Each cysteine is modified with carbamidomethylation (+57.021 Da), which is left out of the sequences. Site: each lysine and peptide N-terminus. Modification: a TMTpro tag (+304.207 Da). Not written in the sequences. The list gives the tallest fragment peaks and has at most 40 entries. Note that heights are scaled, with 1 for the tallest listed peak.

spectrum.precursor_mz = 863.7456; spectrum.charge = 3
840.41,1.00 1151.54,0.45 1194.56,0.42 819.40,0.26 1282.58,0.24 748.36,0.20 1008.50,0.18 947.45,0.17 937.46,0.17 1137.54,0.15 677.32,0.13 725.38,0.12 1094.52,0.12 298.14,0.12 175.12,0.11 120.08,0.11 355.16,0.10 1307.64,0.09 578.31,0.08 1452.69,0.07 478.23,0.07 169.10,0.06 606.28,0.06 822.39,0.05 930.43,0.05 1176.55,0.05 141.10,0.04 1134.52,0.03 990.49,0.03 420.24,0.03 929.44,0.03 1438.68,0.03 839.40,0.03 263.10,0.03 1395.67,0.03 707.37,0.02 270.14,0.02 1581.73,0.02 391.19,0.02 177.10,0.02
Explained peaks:
840.41 → b_5
1151.54 → y_11
1194.56 → b_9
819.40 → y_8
1282.58 → y_12
748.36 → y_7
1008.50 → b_7
947.45 → y_9
937.46 → b_6
1137.54 → b_8
677.32 → y_6
725.38 → b_4
1094.52 → y_10
298.14 → internal PAE
175.12 → y_1
120.08 → Imm-F
355.16 → internal PAEG
1307.64 → b_10
578.31 → b_3
1452.69 → y_14
478.23 → y_4
169.10 → internal PA
606.28 → y_5
822.39 → b_5-H2O
930.43 → y_9-NH3
1176.55 → b_9-H2O
141.10 → internal PA-CO
1134.52 → y_11-NH3
990.49 → b_7-H2O
420.24 → b_1
929.44 → y_9-H2O
1438.68 → b_11
263.10 → internal FD
1395.67 → y_13
707.37 → b_4-H2O
1581.73 → y_15
391.19 → y_3
Call: DGTFDPAEGLMGFQAAAQSTDR
Confidence in the match: firm
Mods: only the fixed ones | Monoisotopic mass: 2588.2138 Da | Cleavages seen: 19 of 21 | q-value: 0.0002 | Source protein: KN motif and ankyrin repeat domains 4 (Kank4, D4A6X3) | Location: 207-228

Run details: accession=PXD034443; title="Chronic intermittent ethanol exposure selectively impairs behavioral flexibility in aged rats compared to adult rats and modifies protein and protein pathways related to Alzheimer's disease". The biological source of the sample is Rattus norvegicus. Experimental condition: material: hippocampus; time: aged (70 weeks old at start); tmt mix: ethanol gavage and water gavage rats; fraction: 20. Proteins were cut into peptides with trypsin. Analysis was carried out on Q Exactive HF.